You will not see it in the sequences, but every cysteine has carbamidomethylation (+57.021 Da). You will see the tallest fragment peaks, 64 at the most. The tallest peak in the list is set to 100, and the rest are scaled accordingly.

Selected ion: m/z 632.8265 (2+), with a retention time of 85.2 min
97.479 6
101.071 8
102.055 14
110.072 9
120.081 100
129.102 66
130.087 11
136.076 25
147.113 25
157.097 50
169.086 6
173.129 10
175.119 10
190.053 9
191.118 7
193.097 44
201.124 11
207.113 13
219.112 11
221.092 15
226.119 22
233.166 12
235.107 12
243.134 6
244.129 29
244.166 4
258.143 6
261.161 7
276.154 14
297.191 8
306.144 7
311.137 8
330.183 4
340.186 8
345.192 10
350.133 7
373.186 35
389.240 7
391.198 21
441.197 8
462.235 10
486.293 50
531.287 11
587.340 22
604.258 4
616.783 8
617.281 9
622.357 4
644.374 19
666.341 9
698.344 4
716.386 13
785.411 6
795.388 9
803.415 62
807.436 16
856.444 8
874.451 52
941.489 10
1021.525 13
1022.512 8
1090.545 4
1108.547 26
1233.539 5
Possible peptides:
* [+43.0058]-LSFASETPLEK: 99%
Mods: carbamylation on the N-terminus
Theoretical neutral mass: 1263.6347 Da
Share of listed intensity explained: 68%
Bonds covered: 10 of 10
Protein: Zinc finger protein 106 (ZNF106, Q9H2Y7)
Residues: 1314-1324
Organism: Homo sapiens
Order not shown by the fragments: none
Fragment annotation: y(1) 147.113 | y(2) 276.154 | y(3) 389.240 | y(4) 486.293 | y(5) 587.340 | y(6) 716.386 | y(7) 803.415 | y(8) 874.451 | y(9) 1021.525 | y(10) 1108.547 | b(1) 157.097 | b(2) 244.129 | b(3) 391.198 | b(4) 462.235 | y(1)-NH3 130.087 | y(2)-H2O 258.143 | y(7)-H2O 785.411 | y(8)-H2O 856.444 | y(10)-H2O 1090.545 | b(2)-H2O 226.119 | b(3)-H2O 373.186 | a(1) 129.102 | int(FA-CO) 191.118 | int(SF-CO) 207.113 | int(FA) 219.112 | int(SF) 235.107 | int(LE) 243.134 | int(SFA) 306.144 | int(PLE) 340.186 | immonium E 102.055 | immonium F 120.081

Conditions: Sample organism: Homo sapiens. The sample: strain: U2OS; treatment: hydroxyurea; time: 24 h; extract: His10-SUMO-2 conjugate purification (denaturing). Digested with trypsin. Note that fragmentation was by HCD.